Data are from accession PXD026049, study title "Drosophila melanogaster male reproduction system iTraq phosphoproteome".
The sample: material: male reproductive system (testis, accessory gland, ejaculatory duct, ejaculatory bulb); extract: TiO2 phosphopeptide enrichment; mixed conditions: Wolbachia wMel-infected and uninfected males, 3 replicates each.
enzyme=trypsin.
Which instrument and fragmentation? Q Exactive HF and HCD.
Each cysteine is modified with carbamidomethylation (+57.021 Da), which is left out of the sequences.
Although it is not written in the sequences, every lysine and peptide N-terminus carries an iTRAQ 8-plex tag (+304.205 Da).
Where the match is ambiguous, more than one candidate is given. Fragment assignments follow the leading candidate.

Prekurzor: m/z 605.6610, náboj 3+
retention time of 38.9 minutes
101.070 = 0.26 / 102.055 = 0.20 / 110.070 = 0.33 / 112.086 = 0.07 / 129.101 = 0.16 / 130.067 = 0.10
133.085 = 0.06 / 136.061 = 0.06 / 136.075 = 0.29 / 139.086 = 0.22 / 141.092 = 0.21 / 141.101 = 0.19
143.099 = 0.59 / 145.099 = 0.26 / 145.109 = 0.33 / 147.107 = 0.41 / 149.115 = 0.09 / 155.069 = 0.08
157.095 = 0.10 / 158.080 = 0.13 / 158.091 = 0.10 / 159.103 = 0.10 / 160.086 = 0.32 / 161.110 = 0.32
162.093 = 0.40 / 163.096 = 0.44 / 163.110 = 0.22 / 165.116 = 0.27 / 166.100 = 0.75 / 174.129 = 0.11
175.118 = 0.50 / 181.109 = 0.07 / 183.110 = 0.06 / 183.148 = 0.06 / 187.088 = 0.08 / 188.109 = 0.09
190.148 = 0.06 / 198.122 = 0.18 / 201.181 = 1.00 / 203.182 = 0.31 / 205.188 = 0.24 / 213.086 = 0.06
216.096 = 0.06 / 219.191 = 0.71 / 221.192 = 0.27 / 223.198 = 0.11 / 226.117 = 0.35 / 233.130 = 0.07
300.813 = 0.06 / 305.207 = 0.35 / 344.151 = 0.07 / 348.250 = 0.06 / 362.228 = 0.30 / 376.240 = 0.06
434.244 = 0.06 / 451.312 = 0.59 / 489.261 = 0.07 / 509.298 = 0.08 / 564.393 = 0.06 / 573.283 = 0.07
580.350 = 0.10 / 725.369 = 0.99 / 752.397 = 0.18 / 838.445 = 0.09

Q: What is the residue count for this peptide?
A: 11 residues in total.

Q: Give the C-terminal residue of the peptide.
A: Lysine (K)

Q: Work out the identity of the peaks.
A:
y1 +K 451.312
y2 +E 580.350
y4 +GD 752.397
y6++ +PQ 489.261
b1 +G 362.228
b2 +F 509.298
b4 +TD 725.369
b5 +I 838.445
Q immonium 101.070
E immonium 102.055
whole tag 305.207

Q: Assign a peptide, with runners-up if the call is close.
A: GFTDIPQGDEK, 99%

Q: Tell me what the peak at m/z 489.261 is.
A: m/z 489.261 is assigned as y6++, that is, the last 6 residues (PQGDEK), charge 2+.